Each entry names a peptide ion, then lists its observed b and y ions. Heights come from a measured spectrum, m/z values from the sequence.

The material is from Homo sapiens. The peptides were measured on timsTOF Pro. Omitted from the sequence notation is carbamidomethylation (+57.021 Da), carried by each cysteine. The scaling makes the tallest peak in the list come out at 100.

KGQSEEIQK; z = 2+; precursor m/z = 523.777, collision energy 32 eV
275.171 (82) [y(2)];
401.214 (88) [b(4)];
530.257 (64) [b(5)];
646.341 (45) [y(5)];
659.299 (100) [b(6)];
772.384 (84) [b(7)];
861.431 (57) [y(7)];
900.442 (64) [b(8)];
918.453 (82) [y(8)]

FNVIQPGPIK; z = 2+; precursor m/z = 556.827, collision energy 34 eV
260.197 (23) [y(2)];
262.119 (29) [b(2)];
357.250 (32) [y(3)];
361.187 (59) [b(3)];
414.271 (46) [y(4)];
511.324 (100) [y(5)];
639.382 (23) [y(6)];
752.466 (26) [y(7)];
851.535 (28) [y(8)];
965.578 (20) [y(9)];
966.541 (22) [b(9)]

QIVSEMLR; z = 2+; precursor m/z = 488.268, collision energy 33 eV
419.243 (59) [y(3)];
548.286 (47) [y(4)];
635.318 (100) [y(5)];
734.387 (38) [y(6)];
847.471 (39) [y(7)]

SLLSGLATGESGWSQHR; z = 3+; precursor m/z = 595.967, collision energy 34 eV
401.239 (56) [b(4)];
429.204 (100) [y(7)++];
440.236 (51) [y(3)];
493.726 (66) [y(8)++];
522.236 (92) [y(9)++];
527.268 (37) [y(4)];
608.279 (91) [y(11)++];
693.331 (51) [y(13)++];
713.348 (43) [y(5)];
736.847 (62) [y(14)++];
770.369 (49) [y(6)];
857.401 (34) [y(7)];
986.444 (27) [y(8)];
1043.465 (73) [y(9)];
1144.513 (27) [y(10)];
1215.550 (39) [y(11)];
1328.634 (6) [y(12)]

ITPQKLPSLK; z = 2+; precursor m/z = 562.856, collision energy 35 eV
347.229 (83) [y(3)];
444.282 (94) [y(4)];
557.366 (71) [y(5)];
685.461 (94) [y(6)];
813.519 (23) [y(7)];
865.514 (77) [b(8)];
910.572 (100) [y(8)]

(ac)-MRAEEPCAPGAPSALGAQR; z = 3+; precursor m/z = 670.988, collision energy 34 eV
303.178 (65) [y(2)];
431.236 (100) [y(4)];
544.320 (83) [y(5)];
615.357 (59) [y(6)];
702.389 (47) [y(7)];
799.442 (69) [y(8)];
841.402 (46) [y(17)++]

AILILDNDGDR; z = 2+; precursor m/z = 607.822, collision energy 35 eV
347.167 (52) [y(3)];
411.297 (66) [b(4)];
462.194 (45) [y(4)];
576.237 (100) [y(5)];
691.264 (42) [y(6)];
804.348 (98) [y(7)];
917.432 (34) [y(8)];
1030.516 (72) [y(9)]

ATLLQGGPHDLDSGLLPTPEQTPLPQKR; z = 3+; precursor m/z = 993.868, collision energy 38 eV
286.176 (44) [b(3)];
399.260 (68) [b(4)];
527.319 (78) [b(5)];
528.325 (50) [y(4)];
641.409 (88) [y(5)];
738.378 (45) [b(15)++];
839.510 (13) [y(7)];
1170.098 (43) [b(23)++];
1170.121 (100) [y(21)++];
1226.640 (49) [b(24)++];
1227.143 (50) [y(23)++];
1291.172 (41) [y(24)++];
1347.714 (37) [y(25)++]

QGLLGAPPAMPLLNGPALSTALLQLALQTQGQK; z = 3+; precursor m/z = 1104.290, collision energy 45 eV
332.193 (51) [y(3)];
412.255 (49) [b(4)];
460.251 (43) [y(4)];
469.277 (26) [b(5)];
540.314 (100) [b(6)];
561.299 (57) [y(5)];
614.356 (37) [y(11)++];
689.358 (63) [y(6)];
734.420 (35) [b(8)];
802.442 (64) [y(7)];
805.457 (53) [b(9)];
856.999 (45) [y(16)++];
873.479 (57) [y(8)];
892.517 (34) [y(17)++];
936.497 (48) [b(10)];
941.044 (50) [y(18)++];
986.563 (6) [y(9)];
1026.576 (63) [y(20)++];
1083.118 (54) [y(21)++];
1114.621 (21) [y(10)];
1146.634 (41) [b(12)];
1227.706 (17) [y(11)];
1253.707 (38) [y(24)++];
1259.718 (40) [b(13)];
1340.790 (20) [y(12)];
1373.761 (55) [b(14)];
1430.782 (46) [b(15)]

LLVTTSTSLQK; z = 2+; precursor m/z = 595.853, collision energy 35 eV
275.171 (100) [y(2)];
427.292 (47) [b(4)];
475.287 (74) [y(4)];
576.335 (79) [y(5)];
663.367 (78) [y(6)];
764.415 (58) [y(7)];
865.463 (58) [y(8)];
964.531 (64) [y(9)]

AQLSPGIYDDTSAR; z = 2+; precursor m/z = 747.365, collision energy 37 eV
313.187 (58) [b(3)];
400.219 (34) [b(4)];
434.236 (73) [y(4)];
549.263 (100) [y(5)];
554.293 (45) [b(6)];
664.290 (55) [y(6)];
667.377 (83) [b(7)];
827.353 (59) [y(7)];
940.437 (46) [y(8)];
997.458 (44) [y(9)];
1094.511 (55) [y(10)];
1181.543 (23) [y(11)];
1294.627 (52) [y(12)]

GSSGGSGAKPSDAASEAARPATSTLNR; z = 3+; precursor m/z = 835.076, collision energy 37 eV
758.397 (92) [y(15)++];
762.410 (19) [y(7)];
859.427 (100) [y(17)++];
859.463 (79) [y(8)];
907.953 (44) [y(18)++];
957.451 (63) [b(22)++];
972.001 (85) [y(19)++];
1036.030 (67) [y(21)++];
1079.546 (69) [y(22)++]

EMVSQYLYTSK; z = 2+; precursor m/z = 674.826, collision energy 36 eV
234.145 (87) [y(2)];
261.090 (35) [b(2)];
335.193 (76) [y(3)];
360.159 (90) [b(3)];
498.256 (100) [y(4)];
611.340 (18) [y(5)];
774.403 (65) [y(6)];
902.462 (92) [y(7)];
989.494 (82) [y(8)];
1088.562 (40) [y(9)]